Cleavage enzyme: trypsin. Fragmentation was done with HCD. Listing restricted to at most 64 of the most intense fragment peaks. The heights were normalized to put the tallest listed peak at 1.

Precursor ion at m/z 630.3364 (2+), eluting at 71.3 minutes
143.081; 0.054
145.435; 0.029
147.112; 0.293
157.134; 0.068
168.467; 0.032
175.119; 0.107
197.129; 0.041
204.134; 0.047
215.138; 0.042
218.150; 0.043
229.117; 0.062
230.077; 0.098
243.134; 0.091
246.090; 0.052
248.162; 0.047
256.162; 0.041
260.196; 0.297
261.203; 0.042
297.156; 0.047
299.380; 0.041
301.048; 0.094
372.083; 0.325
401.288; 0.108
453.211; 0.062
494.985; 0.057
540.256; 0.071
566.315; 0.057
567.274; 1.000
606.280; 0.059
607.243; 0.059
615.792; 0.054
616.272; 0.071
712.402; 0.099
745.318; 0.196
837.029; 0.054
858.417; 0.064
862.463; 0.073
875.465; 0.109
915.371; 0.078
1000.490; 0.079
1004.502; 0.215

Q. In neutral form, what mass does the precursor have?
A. The m/z less the proton mass (1.00728), all multiplied by 2, is 1258.658 Da.

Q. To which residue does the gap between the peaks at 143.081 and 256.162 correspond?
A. The gap equals 113.081 and corresponds to leucine or isoleucine (L/I), which has a residue mass of 113.084.

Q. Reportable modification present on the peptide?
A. No modifications to list.

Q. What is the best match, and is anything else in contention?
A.
1. AAIEYSHIDIK (prob. 0.99)

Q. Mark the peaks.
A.
143.081  b2
147.112  y1
256.162  b3
260.196  y2
453.211  internal-SHID
712.402  y6
875.465  y7
1000.490  b9
1004.502  y8

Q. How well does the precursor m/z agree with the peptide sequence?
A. Calculated m/z 630.3352 implies an error of +2.0 ppm.

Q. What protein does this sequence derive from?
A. Outer membrane protein beta-barrel domain-containing protein (Bd2985, Q6MJ08, Bdellovibrio bacteriovorus), residues 221 to 231.

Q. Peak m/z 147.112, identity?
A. That peak, m/z 147.112, is y1: the last residue (K), charge 1+.

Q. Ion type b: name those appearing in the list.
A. b2, b3 and b9.